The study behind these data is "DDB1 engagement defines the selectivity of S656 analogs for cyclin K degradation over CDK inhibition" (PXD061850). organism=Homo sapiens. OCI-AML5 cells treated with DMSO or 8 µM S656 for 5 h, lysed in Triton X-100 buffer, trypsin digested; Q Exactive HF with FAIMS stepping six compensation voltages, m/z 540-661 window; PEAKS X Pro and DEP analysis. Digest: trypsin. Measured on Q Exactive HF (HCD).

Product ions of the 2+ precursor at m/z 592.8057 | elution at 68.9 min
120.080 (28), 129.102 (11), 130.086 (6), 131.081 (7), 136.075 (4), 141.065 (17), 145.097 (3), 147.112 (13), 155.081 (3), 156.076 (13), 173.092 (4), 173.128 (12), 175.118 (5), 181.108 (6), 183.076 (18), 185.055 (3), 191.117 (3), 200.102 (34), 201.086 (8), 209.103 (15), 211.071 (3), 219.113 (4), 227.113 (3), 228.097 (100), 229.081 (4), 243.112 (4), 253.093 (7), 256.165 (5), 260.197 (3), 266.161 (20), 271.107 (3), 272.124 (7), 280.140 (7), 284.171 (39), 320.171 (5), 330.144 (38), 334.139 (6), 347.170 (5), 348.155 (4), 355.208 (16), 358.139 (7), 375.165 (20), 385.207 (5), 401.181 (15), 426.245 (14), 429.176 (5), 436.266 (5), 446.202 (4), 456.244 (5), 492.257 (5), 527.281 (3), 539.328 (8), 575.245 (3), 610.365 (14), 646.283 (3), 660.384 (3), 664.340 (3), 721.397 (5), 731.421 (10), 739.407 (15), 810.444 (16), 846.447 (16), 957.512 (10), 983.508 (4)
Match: (+26)-SNFAEALAAHK
Estimated confidence: probable, 85%
Calculated mass: 1183.5986 Da | Precursor mass error: -1.5 ppm | Share of listed intensity explained: 76% | Bond coverage: 9 of 10 | Taxon: Homo sapiens | Precursor neutral mass: 1183.597 Da
Labelled peaks: 120.080 F immonium; 129.102 y1-H2O; 130.086 y1-NH3; 147.112 y1; 173.092 internal-AE-CO; 181.108 internal-AH-CO; 183.076 internal-AE-H2O; 191.117 internal-FA-CO; 200.102 a2; 201.086 internal-AE; 209.103 internal-AH; 211.071 b2-NH3; 219.113 internal-FA; 228.097 b2; 256.165 internal-ALA; 266.161 y2-H2O; 272.124 internal-AEA; 280.140 internal-AAH; 284.171 y2; 330.144 internal-FAE-H2O; 347.170 a3; 348.155 internal-FAE; 355.208 y3; 358.139 b3-NH3; 375.165 b3; 385.207 internal-AEAL; 426.245 y4; 429.176 b4-NH3; 446.202 b4; 527.281 y10-H2O^2; 539.328 y5; 575.245 b5; 610.365 y6; 646.283 b6; 721.397 y7-H2O; 739.407 y7; 810.444 y8; 957.512 y9